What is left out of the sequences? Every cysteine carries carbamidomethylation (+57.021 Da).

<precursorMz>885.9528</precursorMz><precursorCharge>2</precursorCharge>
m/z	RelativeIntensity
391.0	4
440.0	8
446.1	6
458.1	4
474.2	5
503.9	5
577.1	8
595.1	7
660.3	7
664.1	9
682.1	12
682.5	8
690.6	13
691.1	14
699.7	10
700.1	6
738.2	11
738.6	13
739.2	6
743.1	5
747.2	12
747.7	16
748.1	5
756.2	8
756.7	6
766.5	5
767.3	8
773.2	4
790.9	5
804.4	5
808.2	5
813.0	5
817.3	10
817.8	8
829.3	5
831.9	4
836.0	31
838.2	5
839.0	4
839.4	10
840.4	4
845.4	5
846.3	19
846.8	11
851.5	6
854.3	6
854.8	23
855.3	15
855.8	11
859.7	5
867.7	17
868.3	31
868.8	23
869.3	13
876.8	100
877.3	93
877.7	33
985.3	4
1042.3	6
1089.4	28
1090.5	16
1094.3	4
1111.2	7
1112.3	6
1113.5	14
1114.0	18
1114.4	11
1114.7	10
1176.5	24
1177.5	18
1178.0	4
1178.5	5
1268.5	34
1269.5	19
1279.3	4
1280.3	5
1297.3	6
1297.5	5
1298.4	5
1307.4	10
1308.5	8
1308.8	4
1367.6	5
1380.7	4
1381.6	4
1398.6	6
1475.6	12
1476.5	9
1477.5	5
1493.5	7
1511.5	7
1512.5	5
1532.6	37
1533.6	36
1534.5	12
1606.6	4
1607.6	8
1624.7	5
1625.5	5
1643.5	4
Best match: HTGPAMSPFNAWTLLK, 99%
PTMs: none
Molecular formula: C82H123N21O21S
Monoisotopic mass: 1769.8923 Da
Intensity explained: 40%
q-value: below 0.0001
Observed mass: 1769.891 Da
Annotation: 446.1 b5-H2O, 474.2 y4, 577.1 b6-H2O, 595.1 b6, 660.3 y5, 664.1 b7-H2O, 682.1 b7, 699.7 b13²⁺, 738.6 y13²⁺, 756.2 b14²⁺, 817.3 y15²⁺, 845.4 y7, 876.8 prec-H2O²⁺, 1089.4 y9, 1090.5 y9 isotope, 1094.3 b11-NH3, 1111.2 b11, 1176.5 y10, 1177.5 y10 isotope, 1279.3 b12-H2O, 1280.3 b12-NH3, 1297.3 b12, 1307.4 y11, 1308.5 y11 isotope, 1398.6 b13, 1475.6 y13, 1476.5 y13 isotope, 1493.5 b14-H2O, 1511.5 b14, 1512.5 b14 isotope, 1532.6 y14, 1533.6 y14 isotope, 1606.6 b15-H2O, 1607.6 b15-NH3, 1624.7 b15, 1625.5 b15 isotope

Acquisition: The sample was sourced from Rhizobium cf. leguminosarum. The sample: material: whole cell lysate; treatment: sulfoquinovose. Digestion: trypsin. The peptide ions were fragmented by CID; the mass spectrometer was LTQ Orbitrap Elite. Fragment tolerance: 0.5 m/z.